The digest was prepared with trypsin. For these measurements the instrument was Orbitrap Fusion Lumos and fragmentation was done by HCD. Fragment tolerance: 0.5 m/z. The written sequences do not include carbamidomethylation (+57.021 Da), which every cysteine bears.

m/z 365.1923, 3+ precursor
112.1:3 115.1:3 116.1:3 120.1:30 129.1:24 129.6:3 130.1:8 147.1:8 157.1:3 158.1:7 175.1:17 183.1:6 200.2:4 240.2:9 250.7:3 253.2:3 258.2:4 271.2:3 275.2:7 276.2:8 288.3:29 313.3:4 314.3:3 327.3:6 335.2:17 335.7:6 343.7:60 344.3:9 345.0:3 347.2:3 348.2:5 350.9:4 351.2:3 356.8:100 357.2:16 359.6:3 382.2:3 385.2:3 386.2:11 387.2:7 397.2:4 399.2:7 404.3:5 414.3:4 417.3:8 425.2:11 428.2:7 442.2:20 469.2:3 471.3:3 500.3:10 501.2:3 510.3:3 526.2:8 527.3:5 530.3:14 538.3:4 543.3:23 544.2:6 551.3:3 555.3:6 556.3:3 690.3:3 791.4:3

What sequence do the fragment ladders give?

Precursor at m/z 365.1923 and 3+, hence neutral mass 1092.555 Da.

Start at 19.018 (water plus a proton) and follow the y series from the C-terminus:
y1 147.1: +128.1 = K/Q
y2 275.2: +128.1 = K/Q
y3 404.3: +129.1 = E
y4 551.3: +147.0 = F
Step from the last y ion to MH+: 542.3 = a gap, not read here

b series read N-terminus first; origin at a proton (1.007):
b2 313.3: +312.3 = a gap consistent with R + R
b3 428.2: +114.9 = D
b4 543.3: +115.1 = D
b5 690.3: +147.0 = F
Gap from the last b ion to MH+ - H2O: 385.3 = a gap, not read here

Result: [312.3 Da]DDFE(K/Q)(K/Q), incomplete where a mass is shown.

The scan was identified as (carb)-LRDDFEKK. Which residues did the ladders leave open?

Gap 312.3 -> (carb)-LR (312.191)
Peptide mass: 1092.556 Da (calculated).

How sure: 85%
Peak labels:
| m/z | ion |
|---|---|
| 147.1 | y1 |
| 275.2 | y2 |
| 404.3 | y3 |
| 551.3 | y4 |
| 276.2 | y4²⁺ |
| 313.3 | b2 |
| 428.2 | b3 |
| 543.3 | b4 |
| 690.3 | b5 |
| 386.2 | y3-H2O |
| 526.2 | b4-NH3 |
| 129.1 | a1 or y1-H2O |
| 120.1 | imm F |
| 544.2 | b4 M+1 |